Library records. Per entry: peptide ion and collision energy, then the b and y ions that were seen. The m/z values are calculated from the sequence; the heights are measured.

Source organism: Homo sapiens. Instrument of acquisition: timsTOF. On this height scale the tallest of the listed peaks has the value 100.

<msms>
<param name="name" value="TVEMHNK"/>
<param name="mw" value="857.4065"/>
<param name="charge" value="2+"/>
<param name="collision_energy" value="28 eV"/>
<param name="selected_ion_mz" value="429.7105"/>
<x>757.366 658.298 529.255 398.215 201.123</x>
<int>68 49 64 90 100</int>
<label>"y6" "y5" "y4" "y3" "b2"</label>
</msms>

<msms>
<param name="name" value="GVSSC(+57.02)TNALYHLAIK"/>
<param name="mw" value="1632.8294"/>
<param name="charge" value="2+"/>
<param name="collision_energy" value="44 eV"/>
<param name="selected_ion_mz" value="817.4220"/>
<x>1374.647 1303.683 1042.604 928.561 857.524 744.440 581.377 444.318 331.161 260.197 244.129</x>
<int>20 12 24 31 5 11 35 67 48 100 45</int>
<label>"b13" "y11" "y9" "y8" "y7" "y6" "y5" "y4" "b4" "y2" "b3"</label>
</msms>

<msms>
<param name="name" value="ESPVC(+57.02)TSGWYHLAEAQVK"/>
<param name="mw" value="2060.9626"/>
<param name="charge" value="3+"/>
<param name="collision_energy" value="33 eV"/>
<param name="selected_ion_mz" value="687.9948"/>
<x>1058.563 923.451 895.500 874.925 825.391 758.441 745.375 694.852 651.336 645.357 529.785 445.277</x>
<int>6 41 24 6 100 28 77 66 42 72 38 57</int>
<label>"y9" "y16^2" "y8" "y15^2" "y14^2" "y7" "y13^2" "y12^2" "y11^2" "y6" "y9^2" "y4"</label>
</msms>

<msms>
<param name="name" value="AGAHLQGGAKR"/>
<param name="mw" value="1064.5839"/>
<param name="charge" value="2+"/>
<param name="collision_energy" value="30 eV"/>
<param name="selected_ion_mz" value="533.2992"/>
<x>937.533 891.480 763.385 729.437 616.353 578.305 488.294 450.246 337.162</x>
<int>19 41 24 53 100 30 52 32 31</int>
<label>"y9" "b10" "b9" "y7" "y6" "b6" "y5" "b5" "b4"</label>
</msms>

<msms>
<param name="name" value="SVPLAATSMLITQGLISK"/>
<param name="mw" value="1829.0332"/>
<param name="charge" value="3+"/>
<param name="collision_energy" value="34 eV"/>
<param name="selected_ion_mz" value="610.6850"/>
<x>972.609 859.525 746.441 727.398 645.393</x>
<int>31 10 100 51 82</int>
<label>"y9" "y8" "y7" "b8" "y6"</label>
</msms>

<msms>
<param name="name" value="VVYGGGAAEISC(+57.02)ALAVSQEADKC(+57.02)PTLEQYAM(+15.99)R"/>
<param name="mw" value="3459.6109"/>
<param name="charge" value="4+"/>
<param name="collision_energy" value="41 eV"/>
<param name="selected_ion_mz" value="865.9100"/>
<x>1464.680 1272.580 1217.573 1169.046 1124.541 1113.530 1056.988 1021.470 971.935 928.419 926.440 917.473 864.390 813.356 804.389 799.869 684.313 675.346 604.309 556.255 463.724 393.191</x>
<int>44 50 32 100 15 31 53 29 67 28 51 42 17 64 35 54 83 54 40 21 69 48</int>
<label>"y26^2" "y22^2" "b24^2" "b23^2" "y9" "y19^2" "y18^2" "y17^2" "y16^2" "y15^2" "y7" "b10" "y14^2" "y6" "b9" "y13^2" "y5" "b8" "b7" "y4" "y7^2" "y3"</label>
</msms>

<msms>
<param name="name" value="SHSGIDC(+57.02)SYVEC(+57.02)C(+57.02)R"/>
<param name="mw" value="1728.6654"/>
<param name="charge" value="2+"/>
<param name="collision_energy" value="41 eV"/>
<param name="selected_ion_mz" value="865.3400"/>
<x>1418.550 1248.444 1007.389 973.387 757.293 723.291 624.223 597.263 495.180 482.236 312.130</x>
<int>47 88 29 67 90 32 75 100 92 39 91</int>
<label>"y11" "y9" "b9" "y7" "b7" "y5" "y4" "b6" "y3" "b5" "b3"</label>
</msms>